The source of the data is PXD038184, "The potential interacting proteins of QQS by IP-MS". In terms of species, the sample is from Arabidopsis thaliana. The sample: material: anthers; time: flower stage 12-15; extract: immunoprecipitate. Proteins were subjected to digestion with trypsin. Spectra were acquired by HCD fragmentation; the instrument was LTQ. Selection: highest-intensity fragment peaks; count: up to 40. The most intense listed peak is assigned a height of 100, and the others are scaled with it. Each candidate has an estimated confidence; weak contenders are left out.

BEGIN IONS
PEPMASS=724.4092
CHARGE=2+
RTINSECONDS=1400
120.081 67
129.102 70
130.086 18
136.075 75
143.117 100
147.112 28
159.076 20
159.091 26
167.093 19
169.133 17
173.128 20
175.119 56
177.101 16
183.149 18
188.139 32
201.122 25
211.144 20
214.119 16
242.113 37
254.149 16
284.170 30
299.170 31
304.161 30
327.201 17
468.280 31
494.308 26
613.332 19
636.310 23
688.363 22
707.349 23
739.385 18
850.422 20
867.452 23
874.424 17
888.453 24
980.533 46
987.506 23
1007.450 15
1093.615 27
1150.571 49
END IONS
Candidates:
* (+57.02)-SPLLLQMNPIHK, 50%
Neutral mass: 1446.804 Da
What each peak is:
- y1-H2O, 129.102
- y1-NH3, 130.086
- y1, 147.112
- a2, 214.119
- b2, 242.113
- y2, 284.170
- a3, 327.201
- b4, 468.280
- y4, 494.308
- y6, 739.385
- y7-NH3, 850.422
- y7, 867.452
- y8, 980.533
- y9, 1093.615